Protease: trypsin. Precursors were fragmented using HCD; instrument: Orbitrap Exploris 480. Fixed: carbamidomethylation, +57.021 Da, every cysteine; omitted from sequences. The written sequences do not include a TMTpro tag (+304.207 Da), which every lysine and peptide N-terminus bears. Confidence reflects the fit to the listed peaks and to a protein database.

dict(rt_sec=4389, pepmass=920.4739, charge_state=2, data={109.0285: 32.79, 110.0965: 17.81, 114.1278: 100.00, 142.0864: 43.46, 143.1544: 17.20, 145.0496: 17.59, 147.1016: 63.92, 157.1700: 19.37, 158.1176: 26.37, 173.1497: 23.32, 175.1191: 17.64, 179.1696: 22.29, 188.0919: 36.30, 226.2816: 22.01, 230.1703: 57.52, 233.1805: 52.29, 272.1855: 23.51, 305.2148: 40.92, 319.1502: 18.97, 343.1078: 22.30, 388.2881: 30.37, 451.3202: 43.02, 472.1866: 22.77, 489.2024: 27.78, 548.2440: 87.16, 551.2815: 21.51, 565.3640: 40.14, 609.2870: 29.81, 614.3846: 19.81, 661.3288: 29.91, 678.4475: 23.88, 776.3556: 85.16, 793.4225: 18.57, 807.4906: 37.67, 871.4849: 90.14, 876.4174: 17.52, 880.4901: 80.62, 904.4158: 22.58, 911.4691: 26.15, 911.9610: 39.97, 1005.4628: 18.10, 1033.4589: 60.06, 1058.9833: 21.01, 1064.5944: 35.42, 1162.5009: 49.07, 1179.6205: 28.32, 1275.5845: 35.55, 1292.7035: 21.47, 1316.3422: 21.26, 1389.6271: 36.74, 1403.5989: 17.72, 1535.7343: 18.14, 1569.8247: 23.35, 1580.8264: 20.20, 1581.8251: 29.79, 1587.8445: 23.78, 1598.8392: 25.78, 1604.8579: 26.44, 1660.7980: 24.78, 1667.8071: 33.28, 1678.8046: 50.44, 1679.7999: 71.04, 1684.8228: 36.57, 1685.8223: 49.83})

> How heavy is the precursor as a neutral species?
Subtract 1.00728 from the m/z and multiply the result by 2: 1838.933 Da.

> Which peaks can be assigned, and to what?
y1 +K = 451.3202 | y2 +N = 565.3640 | y3 +L = 678.4475 | y4 +E = 807.4906 | y6 +QE = 1064.5944 | y7 +D = 1179.6205 | y8 +I = 1292.7035 | b1 +Y(+79.97) = 548.2440 | b2 +I = 661.3288 | b3 +D = 776.3556 | b4 +Q = 904.4158 | b5 +E = 1033.4589 | b6 +E = 1162.5009 | b7 +L = 1275.5845 | b8 +N = 1389.6271 | a4 = 876.4174 | a5 = 1005.4628 | p-H3PO4++ = 871.4849 | p-H2O++ = 911.4691 | p-NH3++ = 911.9610 | whole tag = 305.2148

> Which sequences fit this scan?
* Y(+79.97)IDQEELNK - 99%

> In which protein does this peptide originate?
Heat shock protein HSP 90-alpha A2 (HSP90AA2P, Q14568), residues 283 to 291 (shared; other genes: 3).